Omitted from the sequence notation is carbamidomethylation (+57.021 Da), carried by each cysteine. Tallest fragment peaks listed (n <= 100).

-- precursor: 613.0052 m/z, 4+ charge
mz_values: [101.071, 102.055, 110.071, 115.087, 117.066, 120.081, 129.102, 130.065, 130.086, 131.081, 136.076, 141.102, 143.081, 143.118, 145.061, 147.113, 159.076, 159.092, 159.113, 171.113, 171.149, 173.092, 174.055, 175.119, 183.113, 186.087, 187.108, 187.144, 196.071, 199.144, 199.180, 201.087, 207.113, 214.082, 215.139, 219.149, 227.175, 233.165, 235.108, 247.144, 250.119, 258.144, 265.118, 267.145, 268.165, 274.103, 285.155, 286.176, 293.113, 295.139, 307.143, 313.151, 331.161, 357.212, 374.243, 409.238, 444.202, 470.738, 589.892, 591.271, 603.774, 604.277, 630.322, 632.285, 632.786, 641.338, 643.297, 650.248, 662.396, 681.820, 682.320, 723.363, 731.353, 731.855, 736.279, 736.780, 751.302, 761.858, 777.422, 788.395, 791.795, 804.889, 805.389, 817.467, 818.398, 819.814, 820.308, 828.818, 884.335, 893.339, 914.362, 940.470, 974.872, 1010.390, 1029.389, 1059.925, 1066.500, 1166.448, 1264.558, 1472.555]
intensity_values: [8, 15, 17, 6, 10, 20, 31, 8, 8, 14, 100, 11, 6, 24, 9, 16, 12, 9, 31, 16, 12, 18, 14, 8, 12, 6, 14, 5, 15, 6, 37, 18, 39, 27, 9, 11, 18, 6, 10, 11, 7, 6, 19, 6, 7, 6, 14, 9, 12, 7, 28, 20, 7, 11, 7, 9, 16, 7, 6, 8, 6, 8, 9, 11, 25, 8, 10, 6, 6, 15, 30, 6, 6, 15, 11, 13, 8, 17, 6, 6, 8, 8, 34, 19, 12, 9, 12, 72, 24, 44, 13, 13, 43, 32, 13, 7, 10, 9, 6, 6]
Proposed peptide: GSSVVAYEGQSW[Dioxidation]HDYCFHCK
Estimated confidence: probable, 85%
Mods: dioxidation on W12
Elemental formula: C106H145N29O35S2
Monoisotopic mass: 2447.9899 Da
Cleavages seen: 15 of 19
Measured neutral mass: 2447.992 Da
Residues whose order the peaks leave open: G1-S2, S3-V4, G9-Q10, S11-W12
Peak identities: y1 (147.113), y2 (307.143), y3 (444.202), y4 (591.271), y5 (751.302), y6 (914.362), y7 (1029.389), y8 (1166.448), y10²⁺ (736.279), y12²⁺ (828.818), y13²⁺ (893.339), y14²⁺ (974.872), y14³⁺ (650.248), y15²⁺ (1010.390), y16²⁺ (1059.925), b2 (145.061), b4 (331.161), y1-H2O (129.102), y1-NH3 (130.086), y11-NH3²⁺ (791.795), y12-H2O²⁺ (819.814), y12-NH3²⁺ (820.308), y13-H2O²⁺ (884.335), b3-H2O (214.082), b4-H2O (313.151), a2 (117.066), VA-CO internal (143.118), SV-CO internal (159.113), VA internal (171.113), VV-CO internal (171.149), GQ internal (186.087), SV internal (187.108), VV internal (199.144), AY-CO internal (207.113), AY internal (235.108), YE-CO internal (265.118), SVV-H2O internal (268.165), SVV internal (286.176), YE internal (293.113), SVVA internal (357.212), imm Q (101.071), imm E (102.055), imm H (110.071), imm F (120.081), imm Y (136.076), imm W (159.092), y10²⁺+i (736.780)

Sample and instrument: The origin of the sample is Homo sapiens. Sample details: material: right atrium biopsy; clinical group: mitral valve regurgitation; fraction: 6. The enzyme used for digestion was trypsin. Tandem mass spectra were obtained on Q Exactive by means of HCD fragmentation.